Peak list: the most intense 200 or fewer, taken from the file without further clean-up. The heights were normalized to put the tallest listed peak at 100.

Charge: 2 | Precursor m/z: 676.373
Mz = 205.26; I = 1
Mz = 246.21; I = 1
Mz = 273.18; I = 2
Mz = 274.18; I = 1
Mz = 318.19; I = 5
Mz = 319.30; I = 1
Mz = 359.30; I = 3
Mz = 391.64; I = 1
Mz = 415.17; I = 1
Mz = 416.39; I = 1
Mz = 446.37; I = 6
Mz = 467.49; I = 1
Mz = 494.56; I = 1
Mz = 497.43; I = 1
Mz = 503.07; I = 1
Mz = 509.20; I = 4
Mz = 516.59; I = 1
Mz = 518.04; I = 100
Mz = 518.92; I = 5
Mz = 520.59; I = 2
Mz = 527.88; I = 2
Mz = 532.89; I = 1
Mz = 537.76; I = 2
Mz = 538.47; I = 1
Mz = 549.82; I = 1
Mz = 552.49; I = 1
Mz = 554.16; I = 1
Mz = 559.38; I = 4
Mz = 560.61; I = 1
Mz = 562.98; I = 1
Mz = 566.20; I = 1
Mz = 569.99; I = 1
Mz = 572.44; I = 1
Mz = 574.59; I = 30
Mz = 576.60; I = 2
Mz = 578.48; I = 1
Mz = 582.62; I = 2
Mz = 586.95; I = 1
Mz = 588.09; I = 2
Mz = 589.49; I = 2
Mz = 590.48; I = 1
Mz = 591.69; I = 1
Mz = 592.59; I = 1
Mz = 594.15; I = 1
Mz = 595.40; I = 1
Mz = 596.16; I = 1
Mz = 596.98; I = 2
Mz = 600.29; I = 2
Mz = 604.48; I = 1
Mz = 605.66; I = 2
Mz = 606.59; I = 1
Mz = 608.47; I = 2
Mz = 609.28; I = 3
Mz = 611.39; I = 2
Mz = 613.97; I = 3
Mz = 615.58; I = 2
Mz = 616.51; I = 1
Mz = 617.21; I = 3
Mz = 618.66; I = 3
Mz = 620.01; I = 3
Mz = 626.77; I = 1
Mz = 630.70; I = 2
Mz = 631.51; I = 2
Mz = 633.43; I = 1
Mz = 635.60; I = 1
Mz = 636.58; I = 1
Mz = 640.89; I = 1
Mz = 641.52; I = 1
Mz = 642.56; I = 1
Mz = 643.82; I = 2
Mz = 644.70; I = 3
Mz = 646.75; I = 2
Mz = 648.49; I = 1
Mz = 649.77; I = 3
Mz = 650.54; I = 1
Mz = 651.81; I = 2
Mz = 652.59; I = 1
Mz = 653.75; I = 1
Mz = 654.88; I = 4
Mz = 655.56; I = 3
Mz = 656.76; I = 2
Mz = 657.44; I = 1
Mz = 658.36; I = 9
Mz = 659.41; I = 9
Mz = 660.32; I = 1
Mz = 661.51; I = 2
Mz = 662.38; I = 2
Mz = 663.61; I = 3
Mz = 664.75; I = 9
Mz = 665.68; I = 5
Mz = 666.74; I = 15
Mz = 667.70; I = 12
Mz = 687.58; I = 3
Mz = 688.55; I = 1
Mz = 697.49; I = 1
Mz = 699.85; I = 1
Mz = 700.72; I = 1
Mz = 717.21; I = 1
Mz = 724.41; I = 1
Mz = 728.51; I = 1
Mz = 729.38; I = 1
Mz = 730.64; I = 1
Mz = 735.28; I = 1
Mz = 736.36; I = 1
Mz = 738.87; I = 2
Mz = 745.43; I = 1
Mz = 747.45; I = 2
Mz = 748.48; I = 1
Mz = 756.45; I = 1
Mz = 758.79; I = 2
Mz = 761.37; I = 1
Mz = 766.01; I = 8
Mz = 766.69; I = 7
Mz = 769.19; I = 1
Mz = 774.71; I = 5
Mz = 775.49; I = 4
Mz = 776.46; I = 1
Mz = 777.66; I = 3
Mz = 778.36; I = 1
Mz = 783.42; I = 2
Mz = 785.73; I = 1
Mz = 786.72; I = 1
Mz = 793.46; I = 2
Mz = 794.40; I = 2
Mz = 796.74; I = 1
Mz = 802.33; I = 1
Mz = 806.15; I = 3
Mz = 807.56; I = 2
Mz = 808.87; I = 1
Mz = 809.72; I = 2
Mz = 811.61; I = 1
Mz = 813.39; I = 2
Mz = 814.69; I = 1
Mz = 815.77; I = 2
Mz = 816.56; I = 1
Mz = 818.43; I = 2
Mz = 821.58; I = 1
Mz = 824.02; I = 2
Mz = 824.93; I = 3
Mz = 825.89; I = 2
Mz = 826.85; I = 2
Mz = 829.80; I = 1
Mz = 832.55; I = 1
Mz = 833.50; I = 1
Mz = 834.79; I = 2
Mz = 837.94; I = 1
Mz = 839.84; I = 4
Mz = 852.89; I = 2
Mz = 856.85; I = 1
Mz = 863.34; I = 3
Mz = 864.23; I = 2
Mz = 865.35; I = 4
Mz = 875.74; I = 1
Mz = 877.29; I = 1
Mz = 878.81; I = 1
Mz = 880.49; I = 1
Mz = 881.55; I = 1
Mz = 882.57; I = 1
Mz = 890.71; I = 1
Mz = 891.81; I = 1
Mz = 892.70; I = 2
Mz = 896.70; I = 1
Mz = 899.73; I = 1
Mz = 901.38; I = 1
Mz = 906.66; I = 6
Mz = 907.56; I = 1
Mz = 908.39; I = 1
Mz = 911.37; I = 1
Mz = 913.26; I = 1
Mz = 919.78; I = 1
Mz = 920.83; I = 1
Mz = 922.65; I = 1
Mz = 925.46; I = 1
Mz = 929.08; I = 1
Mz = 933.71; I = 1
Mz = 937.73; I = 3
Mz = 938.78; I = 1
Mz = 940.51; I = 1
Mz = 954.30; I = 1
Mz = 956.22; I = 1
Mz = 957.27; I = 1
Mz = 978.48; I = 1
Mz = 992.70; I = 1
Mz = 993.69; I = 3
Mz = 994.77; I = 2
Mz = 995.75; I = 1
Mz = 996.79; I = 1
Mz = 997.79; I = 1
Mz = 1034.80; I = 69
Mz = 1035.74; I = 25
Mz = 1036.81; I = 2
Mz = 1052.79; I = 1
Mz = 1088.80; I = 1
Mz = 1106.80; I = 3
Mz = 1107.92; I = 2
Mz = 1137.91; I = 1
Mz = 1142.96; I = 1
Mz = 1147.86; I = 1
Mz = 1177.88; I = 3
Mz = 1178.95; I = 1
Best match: GFLPYSQLSLAR
ID confidence: confident
Next best: none
Mods: none; Elemental formula: C63H98N16O17; Monoisotopic mass: 1350.7296 Da; Matched intensity: 45%; Backbone bonds with an ion: 10 of 11; Protein: S1 motif domain-containing protein (SELMODRAFT_96268, D8RLV4); Protein's organism: Selaginella moellendorffii
Peak annotations: 359.30: y3, 446.37: y4, 518.04: y9^2, 559.38: y5, 574.59: y10^2, 687.58: y6, 688.55: y6 M+1, 774.71: y7, 906.66: b8, 907.56: b8 M+1, 937.73: y8, 938.78: y8 M+1, 993.69: b9, 994.77: b9 M+1, 1034.80: y9, 1035.74: y9 M+1, 1106.80: b10, 1107.92: b10 M+1, 1177.88: b11, 1178.95: b11 M+1

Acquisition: The specimen is from Selaginella moellendorffii. Sample details: run type: fraction series; material: green tissue; extract: native protein extract, size exclusion chromatography; fraction: SEC fraction 05. Proteolytic enzyme: trypsin. Spectra were acquired on Orbitrap Fusion Lumos. MS2 resolution: low (0.5 m/z tolerance).